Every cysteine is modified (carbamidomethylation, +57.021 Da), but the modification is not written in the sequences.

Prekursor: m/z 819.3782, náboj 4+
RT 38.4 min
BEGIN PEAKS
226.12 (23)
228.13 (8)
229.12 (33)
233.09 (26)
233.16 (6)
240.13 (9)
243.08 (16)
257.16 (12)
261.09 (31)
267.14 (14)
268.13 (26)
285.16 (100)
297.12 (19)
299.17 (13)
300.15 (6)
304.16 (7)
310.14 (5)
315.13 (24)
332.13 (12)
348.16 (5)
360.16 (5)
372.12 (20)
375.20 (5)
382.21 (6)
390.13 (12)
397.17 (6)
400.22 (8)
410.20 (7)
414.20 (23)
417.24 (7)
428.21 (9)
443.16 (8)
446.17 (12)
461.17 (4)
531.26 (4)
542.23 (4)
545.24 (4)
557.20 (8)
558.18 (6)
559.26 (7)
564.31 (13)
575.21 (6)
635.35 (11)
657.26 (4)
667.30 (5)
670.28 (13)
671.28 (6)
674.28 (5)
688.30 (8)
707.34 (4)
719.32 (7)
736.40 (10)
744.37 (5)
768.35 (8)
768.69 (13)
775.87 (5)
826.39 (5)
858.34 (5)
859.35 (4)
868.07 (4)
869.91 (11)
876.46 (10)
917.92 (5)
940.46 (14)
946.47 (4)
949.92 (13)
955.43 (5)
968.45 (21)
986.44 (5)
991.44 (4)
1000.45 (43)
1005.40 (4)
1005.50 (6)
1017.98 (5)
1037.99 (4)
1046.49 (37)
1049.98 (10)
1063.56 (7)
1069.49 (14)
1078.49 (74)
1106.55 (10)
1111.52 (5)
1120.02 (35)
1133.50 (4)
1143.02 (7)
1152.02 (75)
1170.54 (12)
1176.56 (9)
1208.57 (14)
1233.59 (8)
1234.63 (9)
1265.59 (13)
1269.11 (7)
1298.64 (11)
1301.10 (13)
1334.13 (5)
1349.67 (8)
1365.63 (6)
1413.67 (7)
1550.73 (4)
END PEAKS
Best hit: NAVEMEANLFGVTCSTHDKTEGM[Oxidation]TAFLER
Chance of being right: 0.99
Monoisotopic mass: 3273.4740 Da
Mass error: +2.9 ppm
Share of listed intensity explained: 84%
Cleavages seen: 24 of 28
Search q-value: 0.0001
From protein: short-chain-enoyl-CoA hydratase (crt, C7G753)
Species: Roseburia intestinalis
Annotated peaks:
  228.13 internal NL
  229.12 internal VE
  233.09 internal EM-CO
  243.08 internal EM-H2O
  257.16 a3
  261.09 internal EM
  267.14 b3-H2O
  268.13 b3-NH3
  285.16 b3
  297.12 internal EAN-H2O
  299.17 internal ANL
  300.15 internal AVE
  304.16 y2
  315.13 internal EAN
  332.13 internal MEA
  360.16 internal VEM
  372.12 internal EME-H2O
  375.20 internal NLF
  390.13 internal EME
  397.17 b4-NH3
  400.22 y3-NH3
  414.20 b4
  417.24 y3
  428.21 internal EANL
  446.17 internal MEAN
  461.17 internal EMEA
  545.24 b5
  564.31 y4
  635.35 y5
  657.26 b6-NH3
  667.30 y17^3
  674.28 b6
  707.34 y12^2
  719.32 y19^3
  736.40 y6
  768.35 y20^3
  768.69 y20^3 13C
  775.87 y13^2
  826.39 y14^2
  859.35 b8
  869.91 y15^2
  876.46 y8-CH4SO
  917.92 y16-CH4SO^2
  940.46 y8
  949.92 y16^2
  968.45 y17-CH4SO^2
  991.44 y17-H2O^2
  1000.45 y17^2
  1005.50 y9-CH4SO
  1017.98 y18-CH4SO^2
  1046.49 y19-CH4SO^2
  1049.98 y18^2
  1069.49 y9
  1078.49 y19^2
  1106.55 y10-CH4SO
  1120.02 y20-CH4SO^2
  1143.02 y20-H2O^2
  1152.02 y20^2
  1170.54 y10
  1208.57 y21^2
  1233.59 y22-CH4SO^2
  1234.63 y11-CH4SO
  1265.59 y22^2
  1269.11 y23-CH4SO^2
  1298.64 y11
  1301.10 y23^2
  1349.67 y12-CH4SO
  1365.63 y24^2
  1413.67 y12
  1550.73 y13

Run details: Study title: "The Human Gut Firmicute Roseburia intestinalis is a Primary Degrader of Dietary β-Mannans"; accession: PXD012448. Taxon: Roseburia intestinalis L1-82. The sample: strain: L1-82; genome: PRJNA30005; medium: YCFA with 0.5% glucose; time: mid-exponential phase. Proteolytic enzyme: trypsin. The instrument was Q Exactive, and the fragmentation method was HCD.